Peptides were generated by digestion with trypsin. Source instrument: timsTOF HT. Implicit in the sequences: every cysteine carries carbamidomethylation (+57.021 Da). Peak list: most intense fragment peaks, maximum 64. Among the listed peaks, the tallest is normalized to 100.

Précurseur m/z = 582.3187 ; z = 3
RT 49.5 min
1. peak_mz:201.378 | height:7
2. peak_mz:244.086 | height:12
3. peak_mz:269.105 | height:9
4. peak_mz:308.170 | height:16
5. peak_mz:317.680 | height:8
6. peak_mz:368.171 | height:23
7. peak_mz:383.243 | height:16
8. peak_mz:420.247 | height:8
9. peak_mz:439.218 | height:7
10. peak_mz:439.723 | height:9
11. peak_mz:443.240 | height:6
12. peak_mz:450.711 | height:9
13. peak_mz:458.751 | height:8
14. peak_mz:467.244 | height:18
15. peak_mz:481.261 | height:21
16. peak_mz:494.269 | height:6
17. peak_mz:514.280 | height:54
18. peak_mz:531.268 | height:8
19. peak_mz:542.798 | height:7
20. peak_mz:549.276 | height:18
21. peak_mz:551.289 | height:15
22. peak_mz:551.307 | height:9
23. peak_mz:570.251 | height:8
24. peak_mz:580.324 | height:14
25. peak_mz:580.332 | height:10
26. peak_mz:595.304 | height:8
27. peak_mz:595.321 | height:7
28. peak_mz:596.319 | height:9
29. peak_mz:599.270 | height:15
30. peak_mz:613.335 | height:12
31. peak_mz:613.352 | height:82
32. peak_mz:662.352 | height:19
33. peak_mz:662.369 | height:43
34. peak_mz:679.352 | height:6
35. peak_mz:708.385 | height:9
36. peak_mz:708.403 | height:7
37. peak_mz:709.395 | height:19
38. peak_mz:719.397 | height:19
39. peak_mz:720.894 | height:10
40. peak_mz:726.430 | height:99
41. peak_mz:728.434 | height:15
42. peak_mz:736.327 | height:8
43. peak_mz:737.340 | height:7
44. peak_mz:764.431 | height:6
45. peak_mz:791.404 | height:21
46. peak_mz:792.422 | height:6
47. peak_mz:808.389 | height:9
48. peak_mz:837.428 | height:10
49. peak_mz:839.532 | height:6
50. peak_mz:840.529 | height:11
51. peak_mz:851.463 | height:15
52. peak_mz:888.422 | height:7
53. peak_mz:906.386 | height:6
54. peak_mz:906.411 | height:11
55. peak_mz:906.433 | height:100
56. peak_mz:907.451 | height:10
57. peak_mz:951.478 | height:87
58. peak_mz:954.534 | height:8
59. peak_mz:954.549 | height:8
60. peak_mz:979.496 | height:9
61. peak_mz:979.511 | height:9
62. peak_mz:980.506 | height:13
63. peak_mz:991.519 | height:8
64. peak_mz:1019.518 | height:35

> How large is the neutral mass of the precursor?
1743.934 Da. Working: subtract the proton mass 1.00728 from the m/z, then multiply by 3.

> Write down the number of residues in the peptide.
It has 16 residues.

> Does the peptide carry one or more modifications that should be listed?
No, there is none to report.

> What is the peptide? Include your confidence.
GLHPSGLEDILVMHVK
P(correct): 0.99

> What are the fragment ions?
internal MH 269.105, b3 308.170, y3 383.243, internal VMHV 467.244, internal LVMH 481.261, y4 514.280, b6-H2O 531.268, b6 549.276, y5-NH3 596.319, internal PSGLED 599.270, y5 613.352, y12-NH3++ 662.352, b7 662.369, y6-NH3 709.395, y13++ 719.397, y6 726.430, b8 791.404, y7 839.532, b9-H2O 888.422, b9 906.433, y8 954.549, a10 991.519, b10 1019.518